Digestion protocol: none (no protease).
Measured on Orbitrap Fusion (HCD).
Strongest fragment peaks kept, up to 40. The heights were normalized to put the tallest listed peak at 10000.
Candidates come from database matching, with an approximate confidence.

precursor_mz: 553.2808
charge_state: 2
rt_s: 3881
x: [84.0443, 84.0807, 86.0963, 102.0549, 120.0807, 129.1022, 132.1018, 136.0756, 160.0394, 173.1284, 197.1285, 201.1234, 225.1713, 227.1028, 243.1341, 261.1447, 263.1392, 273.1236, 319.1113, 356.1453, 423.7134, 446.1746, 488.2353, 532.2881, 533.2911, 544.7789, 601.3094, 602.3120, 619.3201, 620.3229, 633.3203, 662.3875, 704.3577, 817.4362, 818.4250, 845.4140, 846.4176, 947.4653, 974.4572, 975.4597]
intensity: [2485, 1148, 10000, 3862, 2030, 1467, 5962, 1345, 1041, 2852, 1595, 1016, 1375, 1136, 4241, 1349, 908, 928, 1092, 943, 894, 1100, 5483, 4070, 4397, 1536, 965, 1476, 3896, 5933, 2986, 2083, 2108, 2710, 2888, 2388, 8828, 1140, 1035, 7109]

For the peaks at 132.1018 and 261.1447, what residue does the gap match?
Observed difference: 129.0429. Matching residue: glutamate (E). Residue mass: 129.0426.

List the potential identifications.
RIFDSPEEL
Reliability: 0.99

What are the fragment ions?
Imm-E-H2O 84.04, Imm-L/I 86.10, Imm-E 102.05, Imm-F 120.08, y1 132.10, y2-H2O 243.13, y2 261.14, int PEE 356.15, b4 532.29, b5-H2O 601.31, b5 619.32, b7 845.41, b8 974.46